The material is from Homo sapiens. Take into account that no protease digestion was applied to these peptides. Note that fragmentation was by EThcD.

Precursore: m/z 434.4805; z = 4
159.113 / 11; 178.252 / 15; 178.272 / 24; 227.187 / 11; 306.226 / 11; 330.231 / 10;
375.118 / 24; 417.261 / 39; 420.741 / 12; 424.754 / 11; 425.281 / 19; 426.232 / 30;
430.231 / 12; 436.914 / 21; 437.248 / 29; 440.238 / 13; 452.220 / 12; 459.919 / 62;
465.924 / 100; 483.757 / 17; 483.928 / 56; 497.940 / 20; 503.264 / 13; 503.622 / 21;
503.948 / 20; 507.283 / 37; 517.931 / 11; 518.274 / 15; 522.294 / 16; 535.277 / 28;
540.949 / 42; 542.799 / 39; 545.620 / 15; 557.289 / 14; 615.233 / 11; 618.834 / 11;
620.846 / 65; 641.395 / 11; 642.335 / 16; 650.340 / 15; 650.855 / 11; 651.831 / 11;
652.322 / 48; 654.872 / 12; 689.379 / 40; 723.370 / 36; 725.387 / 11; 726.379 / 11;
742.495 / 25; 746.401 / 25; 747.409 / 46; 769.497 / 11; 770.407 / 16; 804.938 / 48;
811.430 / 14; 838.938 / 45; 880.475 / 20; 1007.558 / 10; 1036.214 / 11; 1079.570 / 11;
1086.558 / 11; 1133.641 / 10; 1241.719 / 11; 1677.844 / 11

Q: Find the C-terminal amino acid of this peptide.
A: Leucine or isoleucine, written L/I.

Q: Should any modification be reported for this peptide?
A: Yes, specifically cyclisation to pyroglutamate on the N-terminus.

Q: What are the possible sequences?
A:
* [Gln->pyro-Glu]-QDLSGRISRARHNEL (very strong)

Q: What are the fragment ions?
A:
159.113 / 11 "?"; 178.252 / 15 "?"; 178.272 / 24 "?"; 227.187 / 11 "?"; 306.226 / 11 "?"; 330.231 / 10 "?";
375.118 / 24 "?"; 417.261 / 39 "?"; 420.741 / 12 "?"; 424.754 / 11 "?"; 425.281 / 19 "?"; 426.232 / 30 "?";
430.231 / 12 "prec-NH3++++"; 436.914 / 21 "y11+++"; 437.248 / 29 "y11+++ M+1"; 440.238 / 13 "z7++"; 452.220 / 12 "?"; 459.919 / 62 "c12+++";
465.924 / 100 "y12+++"; 483.757 / 17 "z8++"; 483.928 / 56 "?"; 497.940 / 20 "c13+++"; 503.264 / 13 "?"; 503.622 / 21 "y13+++";
503.948 / 20 "?"; 507.283 / 37 "c9++"; 517.931 / 11 "?"; 518.274 / 15 "?"; 522.294 / 16 "?"; 535.277 / 28 "b14+++";
540.949 / 42 "c14+++"; 542.799 / 39 "c10++"; 545.620 / 15 "?"; 557.289 / 14 "?"; 615.233 / 11 "?"; 618.834 / 11 "?";
620.846 / 65 "c11++"; 641.395 / 11 "?"; 642.335 / 16 "?"; 650.340 / 15 "y5-H2O+"; 650.855 / 11 "?"; 651.831 / 11 "?";
652.322 / 48 "z5+"; 654.872 / 12 "y11++"; 689.379 / 40 "c12++"; 723.370 / 36 "z6+"; 725.387 / 11 "?"; 726.379 / 11 "?";
742.495 / 25 "?"; 746.401 / 25 "c13++"; 747.409 / 46 "?"; 769.497 / 11 "?"; 770.407 / 16 "c7+"; 804.938 / 48 "?";
811.430 / 14 "?"; 838.938 / 45 "?"; 880.475 / 20 "z7+H+"; 1007.558 / 10 "?"; 1036.214 / 11 "?"; 1079.570 / 11 "z9+";
1086.558 / 11 "?"; 1133.641 / 10 "?"; 1241.719 / 11 "?"; 1677.844 / 11 "?"

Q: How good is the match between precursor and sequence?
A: From the calculated m/z, 434.4803, an error of +0.4 ppm follows.